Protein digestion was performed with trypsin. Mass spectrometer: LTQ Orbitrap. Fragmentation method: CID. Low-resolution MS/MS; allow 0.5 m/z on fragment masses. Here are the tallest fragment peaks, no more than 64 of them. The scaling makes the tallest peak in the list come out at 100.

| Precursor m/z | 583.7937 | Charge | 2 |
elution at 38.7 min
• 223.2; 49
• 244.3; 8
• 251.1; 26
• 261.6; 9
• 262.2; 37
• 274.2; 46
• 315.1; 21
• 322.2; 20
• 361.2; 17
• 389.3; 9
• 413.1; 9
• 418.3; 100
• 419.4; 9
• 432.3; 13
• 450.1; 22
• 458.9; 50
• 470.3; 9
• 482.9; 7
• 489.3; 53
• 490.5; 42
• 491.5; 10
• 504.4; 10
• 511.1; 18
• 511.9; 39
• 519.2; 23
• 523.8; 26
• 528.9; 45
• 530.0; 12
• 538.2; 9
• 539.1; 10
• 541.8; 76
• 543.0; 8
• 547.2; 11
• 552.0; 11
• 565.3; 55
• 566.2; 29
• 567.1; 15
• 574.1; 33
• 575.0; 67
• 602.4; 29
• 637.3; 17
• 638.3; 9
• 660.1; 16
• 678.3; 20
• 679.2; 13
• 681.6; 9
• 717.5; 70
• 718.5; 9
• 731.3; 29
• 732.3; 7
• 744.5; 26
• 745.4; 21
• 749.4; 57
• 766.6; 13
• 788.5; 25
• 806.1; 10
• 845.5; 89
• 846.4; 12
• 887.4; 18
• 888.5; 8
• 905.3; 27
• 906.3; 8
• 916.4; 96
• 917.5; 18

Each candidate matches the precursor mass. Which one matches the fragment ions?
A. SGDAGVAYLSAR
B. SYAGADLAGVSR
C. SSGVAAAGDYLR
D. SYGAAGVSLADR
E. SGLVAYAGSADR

B
Series b and y, matched ions: 2 for A, 18 for B, 2 for C, 9 for D and 3 for E.

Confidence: almost certain, 99%
Fragment annotation:
mz,ion
223.2,a2
244.3,y2-H2O
251.1,b2
262.2,y2
322.2,b3
361.2,y3 or b4-H2O
418.3,y4
419.4,y4 isotope
432.3,b5-H2O
450.1,b5
458.9,y10++
489.3,y5
547.2,b6-H2O
565.3,b6
575.0,p-H2O++
602.4,y6
678.3,b7
717.5,y7
718.5,y7 isotope
731.3,b8-H2O
749.4,b8
788.5,y8
845.5,y9
846.4,y9 isotope
887.4,b10-H2O
916.4,y10
917.5,y10 isotope